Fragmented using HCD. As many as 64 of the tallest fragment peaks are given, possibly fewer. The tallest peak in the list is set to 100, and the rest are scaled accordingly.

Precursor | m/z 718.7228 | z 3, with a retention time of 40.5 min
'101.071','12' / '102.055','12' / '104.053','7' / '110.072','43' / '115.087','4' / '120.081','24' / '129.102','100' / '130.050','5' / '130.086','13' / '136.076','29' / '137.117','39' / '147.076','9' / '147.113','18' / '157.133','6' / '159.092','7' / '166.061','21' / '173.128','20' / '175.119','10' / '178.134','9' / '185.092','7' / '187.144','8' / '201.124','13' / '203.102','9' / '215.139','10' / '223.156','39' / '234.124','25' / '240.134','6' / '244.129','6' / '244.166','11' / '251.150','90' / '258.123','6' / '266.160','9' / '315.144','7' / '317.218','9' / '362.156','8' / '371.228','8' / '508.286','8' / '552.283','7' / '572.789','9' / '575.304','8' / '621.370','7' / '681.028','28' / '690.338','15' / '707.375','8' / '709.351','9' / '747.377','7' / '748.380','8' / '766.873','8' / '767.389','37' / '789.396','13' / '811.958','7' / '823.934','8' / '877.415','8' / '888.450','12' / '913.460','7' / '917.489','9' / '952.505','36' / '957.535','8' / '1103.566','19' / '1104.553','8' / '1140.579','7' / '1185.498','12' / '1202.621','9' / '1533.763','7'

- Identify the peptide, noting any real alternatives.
  LHKELPSFVGEKVDEEGLK
Confidence: very high

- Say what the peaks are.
  y1-H2O: 129.102
b2: 251.150
immonium H: 110.072
a2: 223.156
y14^2+: 767.389
y17^2+: 952.505
y18^3+: 681.028
immonium F: 120.081
y10: 1103.566
y1: 147.113
y6: 690.338
y7: 789.396
y1-NH3: 130.086
y16^2+: 888.450
immonium E: 102.055
int. HK: 266.160
y11: 1202.621
y8: 917.489
y3: 317.218
y5: 575.304
b4: 508.286
int. KEL: 371.228
y15^2+: 823.934
y14: 1533.763
y10^2+: 552.283
int. PS: 185.092
b5: 621.370